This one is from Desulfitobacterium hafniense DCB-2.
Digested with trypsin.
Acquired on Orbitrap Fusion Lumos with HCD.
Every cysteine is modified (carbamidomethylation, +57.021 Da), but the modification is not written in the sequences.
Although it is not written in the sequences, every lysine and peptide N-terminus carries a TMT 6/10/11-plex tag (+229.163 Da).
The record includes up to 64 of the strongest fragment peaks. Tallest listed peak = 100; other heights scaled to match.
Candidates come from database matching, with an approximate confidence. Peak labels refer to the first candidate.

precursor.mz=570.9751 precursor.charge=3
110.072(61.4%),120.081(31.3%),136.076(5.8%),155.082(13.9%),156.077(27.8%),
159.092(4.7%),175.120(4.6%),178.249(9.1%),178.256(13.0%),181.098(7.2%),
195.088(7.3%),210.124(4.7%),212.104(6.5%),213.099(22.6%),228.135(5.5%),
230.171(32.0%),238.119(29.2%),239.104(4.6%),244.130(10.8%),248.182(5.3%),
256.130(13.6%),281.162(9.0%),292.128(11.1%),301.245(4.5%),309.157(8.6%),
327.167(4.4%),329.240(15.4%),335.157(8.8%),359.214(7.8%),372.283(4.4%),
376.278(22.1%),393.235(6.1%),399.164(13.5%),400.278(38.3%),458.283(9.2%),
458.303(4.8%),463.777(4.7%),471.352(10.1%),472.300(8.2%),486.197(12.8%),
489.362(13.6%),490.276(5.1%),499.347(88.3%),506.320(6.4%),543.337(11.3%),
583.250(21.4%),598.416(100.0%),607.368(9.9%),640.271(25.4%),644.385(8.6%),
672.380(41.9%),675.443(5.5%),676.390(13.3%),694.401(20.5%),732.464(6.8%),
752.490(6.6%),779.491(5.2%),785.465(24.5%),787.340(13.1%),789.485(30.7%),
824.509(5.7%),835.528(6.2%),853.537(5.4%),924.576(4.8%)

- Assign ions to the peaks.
  156.077 (y1 +H), 213.099 (y2 +G), 399.164 (y4 +GE), 486.197 (y5 +S), 583.250 (y6 +P), 292.128 (y6++), 640.271 (y7 +G), 787.340 (y8 +F), 329.240 (b1 +V), 400.278 (b2 +A), 499.347 (b3 +V), 598.416 (b4 +V), 752.490 (b6 +PG), 853.537 (b7 +T), 924.576 (b8 +A), 195.088 (y2-H2O), 835.528 (b7-H2O), 301.245 (a1), 372.283 (a2), 471.352 (a3), 155.082 (int(PG)), 238.119 (int(PGT-H2O)), 256.130 (int(PGT)), 327.167 (int(PGTA)), 110.072 (H immonium), 120.081 (F immonium), 230.171 (tag ion)

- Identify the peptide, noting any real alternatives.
  VAVVPGTAFGPSGEGH
Assignment confidence: 0.99

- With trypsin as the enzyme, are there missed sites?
  No site was missed.

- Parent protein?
  Aminotransferase (Dhaf_2403, B8FTJ7), residues 344 to 359.